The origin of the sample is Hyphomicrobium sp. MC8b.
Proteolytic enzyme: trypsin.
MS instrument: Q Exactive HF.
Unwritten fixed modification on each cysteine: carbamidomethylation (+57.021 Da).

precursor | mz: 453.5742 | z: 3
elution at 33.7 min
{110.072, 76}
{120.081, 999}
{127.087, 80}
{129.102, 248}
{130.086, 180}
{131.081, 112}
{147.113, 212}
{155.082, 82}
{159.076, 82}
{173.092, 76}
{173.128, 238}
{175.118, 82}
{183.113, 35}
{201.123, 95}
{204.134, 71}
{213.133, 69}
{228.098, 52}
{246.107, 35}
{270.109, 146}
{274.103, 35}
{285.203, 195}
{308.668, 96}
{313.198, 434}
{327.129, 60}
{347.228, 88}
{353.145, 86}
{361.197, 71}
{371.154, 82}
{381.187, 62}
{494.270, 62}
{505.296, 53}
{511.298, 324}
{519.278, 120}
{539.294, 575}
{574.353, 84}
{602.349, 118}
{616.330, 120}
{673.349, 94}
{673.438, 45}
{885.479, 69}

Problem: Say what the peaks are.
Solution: 147.113 = y1 +K, 347.228 = y3 +TV, 519.278 = y5 +GD, 616.330 = y6 +P, 308.668 = y6++, 673.349 = y7 +G, 313.198 = b3 +RGV, 539.294 = b5 +PE, 129.102 = y1-H2O, 130.086 = y1-NH3, 285.203 = a3, 511.298 = a5, 127.087 = GP-CO internal, 155.082 = GP internal, 173.128 = TV-CO internal, 183.113 = TV-H2O internal, 201.123 = TV internal, 270.109 = PGD internal, 274.103 = GDT internal, 327.129 = GPGD internal, 371.154 = PGDT internal, 120.081 = immonium F

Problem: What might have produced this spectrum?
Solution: {"RGVPEFGPGDTVK": 0.99}

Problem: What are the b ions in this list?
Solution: b3 and b5.

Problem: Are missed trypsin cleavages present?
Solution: 1, on the C-terminal side of R1.